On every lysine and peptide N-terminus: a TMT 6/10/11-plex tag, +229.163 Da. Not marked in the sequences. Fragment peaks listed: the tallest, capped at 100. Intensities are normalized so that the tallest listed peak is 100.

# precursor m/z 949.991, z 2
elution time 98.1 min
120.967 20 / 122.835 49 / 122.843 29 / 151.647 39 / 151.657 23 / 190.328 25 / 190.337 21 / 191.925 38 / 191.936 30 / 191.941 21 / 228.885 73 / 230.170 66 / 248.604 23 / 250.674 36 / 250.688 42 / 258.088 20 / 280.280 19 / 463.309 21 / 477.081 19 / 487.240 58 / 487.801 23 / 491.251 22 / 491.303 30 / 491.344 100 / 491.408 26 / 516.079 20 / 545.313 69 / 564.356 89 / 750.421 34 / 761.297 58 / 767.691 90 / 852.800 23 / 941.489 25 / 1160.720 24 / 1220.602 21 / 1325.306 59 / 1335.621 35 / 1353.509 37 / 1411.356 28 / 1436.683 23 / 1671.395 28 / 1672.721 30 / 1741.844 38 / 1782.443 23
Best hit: TVDQVFDDAN[+0.9840]TSK, probability 50%; another sequence or form, probability 50%
Measured neutral mass: 1897.967 Da
Fragment assignments: 230.170 [intact tag] | 463.309 [y2+] | 545.313 [b3+] | 564.356 [y3+] | 750.421 [y5+] | 1220.602 [b9+] | 1335.621 [b10+] | 1436.683 [b11+]

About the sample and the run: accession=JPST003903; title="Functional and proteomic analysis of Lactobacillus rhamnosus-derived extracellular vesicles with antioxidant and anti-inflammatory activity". The analysed material came from Lacticaseibacillus rhamnosus. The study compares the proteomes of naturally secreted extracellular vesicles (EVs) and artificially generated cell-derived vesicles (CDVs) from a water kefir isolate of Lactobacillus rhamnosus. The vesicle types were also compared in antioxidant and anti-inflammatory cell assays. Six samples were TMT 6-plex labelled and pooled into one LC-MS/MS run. Conditions of this sample: strain: BS-Pro-8 (KCTC 15876BP); material: bacterial vesicles (extracellular vesicles and cell-derived vesicles, pooled); method: TMT 6-plex, nano-LC C18, Orbitrap Exploris 480; tmt channels: extracellular vesicles and cell-derived vesicles. Digestion: trypsin. Ions fragmented via HCD.